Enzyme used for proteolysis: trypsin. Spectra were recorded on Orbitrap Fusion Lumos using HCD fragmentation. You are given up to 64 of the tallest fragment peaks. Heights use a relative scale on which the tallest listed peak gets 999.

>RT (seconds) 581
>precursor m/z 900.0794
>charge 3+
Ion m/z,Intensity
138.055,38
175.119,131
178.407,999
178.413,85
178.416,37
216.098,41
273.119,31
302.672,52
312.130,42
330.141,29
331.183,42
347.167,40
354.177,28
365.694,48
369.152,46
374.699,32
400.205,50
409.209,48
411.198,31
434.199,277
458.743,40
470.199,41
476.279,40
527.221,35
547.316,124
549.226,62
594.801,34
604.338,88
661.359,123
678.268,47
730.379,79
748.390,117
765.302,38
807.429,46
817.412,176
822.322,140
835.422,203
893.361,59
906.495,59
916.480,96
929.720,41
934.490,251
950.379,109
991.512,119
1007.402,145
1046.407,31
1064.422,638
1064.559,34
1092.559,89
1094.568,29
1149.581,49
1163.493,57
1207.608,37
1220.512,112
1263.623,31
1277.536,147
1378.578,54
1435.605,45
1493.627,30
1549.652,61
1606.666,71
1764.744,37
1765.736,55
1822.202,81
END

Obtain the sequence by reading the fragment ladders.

A precursor at m/z 900.0794 with charge 3+ means a neutral mass of 2697.216 Da.

y ladder from the C-terminus, baseline water + proton = 19.018:
y1 175.119: +156.101 = R
y3 347.167: +172.048 = a gap consistent with D + G
y4 434.199: +87.032 = S
y5 549.226: +115.027 = D
y6 678.268: +129.042 = E
y7 765.302: +87.034 = S
y8 822.322: +57.020 = G
y9 893.361: +71.039 = A
y10 950.379: +57.018 = G
y11 1007.402: +57.023 = G
y12 1064.422: +57.020 = G
y13 1163.493: +99.071 = V
y14 1220.512: +57.019 = G
y15 1277.536: +57.024 = G
y16 1378.578: +101.042 = T
y17 1435.605: +57.027 = G
y ion 1549.652: +114.047 = a mass that would fit N, or G + G
y ion 1606.666: +57.014 = G
y ion 1764.744: +158.078 = a gap consistent with A + S, or G + T
Step from the last y ion to MH+: 933.48 = a stretch of undetermined residues

b series, read from the N-terminus, beginning at a proton (1.007):
b ion 476.279: +475.272 = a gap consistent with G + N, after taking off the terminal +304.21
b ion 547.316: +71.037 = A
b ion 604.338: +57.022 = G
b ion 661.359: +57.021 = G
b ion 748.390: +87.031 = S
b ion 835.422: +87.032 = S
b ion 934.490: +99.068 = V
b ion 991.512: +57.022 = G
b ion 1092.559: +101.047 = T
b ion 1149.581: +57.022 = G
b ion 1263.623: +114.042 = a mass that would fit N, or G + G

So far the sequence reads {475.272}AGGSSVGTG{114.042}GTGGVGGGAGSEDS{172.048}R, with masses in place of the unread parts.

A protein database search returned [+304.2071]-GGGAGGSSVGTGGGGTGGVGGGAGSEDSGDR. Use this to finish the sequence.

The gap of 475.272 is [+304.2071]-GGG, calculated 475.272.
The gap of 114.042 is GG, calculated 114.043.
The gap of 172.048 is GD, calculated 172.048.
Calculated mass 2697.215 Da; observed 2697.216 Da.

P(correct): 0.99
Interpreted peaks:
175.12  y1
347.17  y3
434.20  y4
549.23  y5
678.27  y6
765.30  y7
822.32  y8
893.36  y9
950.38  y10
1007.40  y11
1064.42  y12
1163.49  y13
1220.51  y14
1277.54  y15
1378.58  y16
1435.61  y17
1549.65  y19
1606.67  y20
1764.74  y22
476.28  b3
547.32  b4
604.34  b5
661.36  b6
748.39  b7
835.42  b8
934.49  b9
991.51  b10
1092.56  b11
1149.58  b12
1263.62  b14
273.12  y2-NH3
330.14  y3-NH3
1046.41  y12-H2O
730.38  b7-H2O
817.41  b8-H2O
916.48  b9-H2O
807.43  a8
906.50  a9
1064.56  a11
216.10  int GTG
1765.74  y22 isotope